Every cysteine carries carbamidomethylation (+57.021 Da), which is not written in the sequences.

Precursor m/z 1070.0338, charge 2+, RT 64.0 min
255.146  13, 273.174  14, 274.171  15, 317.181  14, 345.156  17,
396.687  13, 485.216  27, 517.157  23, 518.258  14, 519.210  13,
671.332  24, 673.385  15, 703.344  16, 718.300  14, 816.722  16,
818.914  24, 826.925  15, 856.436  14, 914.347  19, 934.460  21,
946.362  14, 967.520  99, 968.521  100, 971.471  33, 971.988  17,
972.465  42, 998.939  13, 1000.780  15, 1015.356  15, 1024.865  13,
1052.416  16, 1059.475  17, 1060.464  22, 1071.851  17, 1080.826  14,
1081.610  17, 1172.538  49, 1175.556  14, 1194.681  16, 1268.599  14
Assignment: ALCSAPACDIIPQDEIIPR (probable)
Molecular formula: C91H151N25O30S2
Theoretical neutral mass: 2138.0500 Da
Mass error: +1.4 ppm
Bonds covered: 5 of 18
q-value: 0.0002
From protein: Carbohydrate sulfotransferase 4 (CHST4, Q8NCG5)
Position in protein: 131-149
Organism: Homo sapiens
Precursor neutral mass: 2138.053 Da
Order not fixed by the main ion series: A1-C3, S4-A5, P6-D9, P12-R19
Fragment matches:
255.146 y2-NH3
345.156 b3
485.216 b5-H2O
818.914 y14++
946.362 b9
967.520 y8
968.521 y8 13C
1059.475 b10
1172.538 b11

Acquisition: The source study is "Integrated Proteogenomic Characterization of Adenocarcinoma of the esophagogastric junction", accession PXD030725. Sample source (organism): Homo sapiens. Sample details: material: esophagogastric junction tissue. The sample was digested using trypsin. What were the spectra measured on? autoflex.